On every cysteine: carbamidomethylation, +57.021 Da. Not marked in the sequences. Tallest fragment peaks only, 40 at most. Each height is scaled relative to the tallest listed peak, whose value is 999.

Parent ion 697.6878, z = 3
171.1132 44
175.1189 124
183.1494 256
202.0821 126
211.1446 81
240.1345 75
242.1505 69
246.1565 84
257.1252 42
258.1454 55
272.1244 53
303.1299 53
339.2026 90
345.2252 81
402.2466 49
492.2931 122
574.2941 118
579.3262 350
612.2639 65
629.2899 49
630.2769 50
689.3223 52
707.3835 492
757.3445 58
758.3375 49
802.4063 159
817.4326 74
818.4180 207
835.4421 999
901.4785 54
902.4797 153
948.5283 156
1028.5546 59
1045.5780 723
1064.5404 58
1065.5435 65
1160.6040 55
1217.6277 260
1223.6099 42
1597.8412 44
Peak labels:
ion	m/z
y1+	175.1189
y2+	246.1565
y3+	345.2252
y4+	492.2931
y5+	579.3262
y6+	707.3835
y7+	835.4421
y8+	948.5283
y9+	1045.5780
y10+	1160.6040
y11+	1217.6277
b2+	202.0821
b3+	303.1299
y7-H2O+	817.4326
y7-NH3+	818.4180
y9-NH3+	1028.5546
b7-H2O+	629.2899
b7-NH3+	630.2769
b8-H2O+	757.3445
b8-NH3+	758.3375
int(VA)	171.1132
int(PI-CO)	183.1494
int(PI)	211.1446
int(GSL-H2O)	240.1345
int(LQ)	242.1505
int(QQ)	257.1252
int(GSL)	258.1454
int(VGD)	272.1244
int(PIQ)	339.2026
Sequence: SNTSGSLQVGDPIQQSFVAR 0.99
Modified residues: none
Molecular formula: C88H143N27O32
Calculated monoisotopic mass: 2090.0392 Da
Intensity explained: 85%
Cleavages seen: 13 of 19
Protein match: ATP synthase-coupling factor 6, mitochondrial (A0A3Q0KUT8)
Location: 25-44
Neutral mass: 2090.042 Da
Cleavage: one end was not made by the enzyme
Order taken from the database: S1-N2, S4-V9

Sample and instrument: Sample source (organism): Schistosoma mansoni. The sample: material: esophageal fragment; time: adult, 45 days after mouse infection. Proteins were digested with trypsin.